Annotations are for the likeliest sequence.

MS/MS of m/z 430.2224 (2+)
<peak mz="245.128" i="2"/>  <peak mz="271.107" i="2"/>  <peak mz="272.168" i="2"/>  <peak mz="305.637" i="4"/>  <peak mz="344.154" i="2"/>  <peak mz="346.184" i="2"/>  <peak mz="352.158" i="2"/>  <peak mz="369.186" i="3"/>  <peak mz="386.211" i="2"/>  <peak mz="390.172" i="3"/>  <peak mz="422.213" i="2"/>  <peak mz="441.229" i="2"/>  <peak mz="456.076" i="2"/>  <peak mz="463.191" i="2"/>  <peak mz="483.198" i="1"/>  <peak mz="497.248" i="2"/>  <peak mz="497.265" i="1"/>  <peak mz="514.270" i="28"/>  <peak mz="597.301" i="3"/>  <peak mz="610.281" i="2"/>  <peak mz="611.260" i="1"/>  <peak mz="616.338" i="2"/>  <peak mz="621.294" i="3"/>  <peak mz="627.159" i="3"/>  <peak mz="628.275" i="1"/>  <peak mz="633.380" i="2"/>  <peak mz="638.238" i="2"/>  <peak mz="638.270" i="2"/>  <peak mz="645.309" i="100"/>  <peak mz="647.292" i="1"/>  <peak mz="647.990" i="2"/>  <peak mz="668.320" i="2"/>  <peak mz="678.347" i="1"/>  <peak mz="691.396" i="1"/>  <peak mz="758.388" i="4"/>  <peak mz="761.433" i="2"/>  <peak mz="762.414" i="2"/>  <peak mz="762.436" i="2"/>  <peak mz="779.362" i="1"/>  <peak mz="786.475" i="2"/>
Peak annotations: 245.128 is IM internal | 272.168 is y2+ | 346.184 is b3+ | 369.186 is y3-NH3+ | 386.211 is y3+ | 497.248 is y4-NH3+ | 514.270 is y4+ | 628.275 is y5-NH3+ | 645.309 is y5+ | 758.388 is y6+
Top candidate: TIMQNPR
Posterior probability: 99%
Other candidates: nothing close
Modifications: none; Chemical formula: C35H62N12O11S; Calculated monoisotopic mass: 858.4382 Da; Matched intensity: 71%; Cleavages seen: 5 of 6; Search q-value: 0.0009; Protein: Small ribosomal subunit protein uS13 (RPS18, P62269); Organism: Homo sapiens; Neutral mass: 858.430 Da; Cleavage: one end was not made by the enzyme

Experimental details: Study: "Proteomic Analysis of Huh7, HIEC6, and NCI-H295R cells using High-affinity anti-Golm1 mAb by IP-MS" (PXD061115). Source species: Homo sapiens. Conditions of this sample: strain: NCI-H295R; treatment: control IgG pull-down; extract: immunoprecipitation. The proteins were cleaved with trypsin. Spectra from Bruker Daltonics timsTOF series.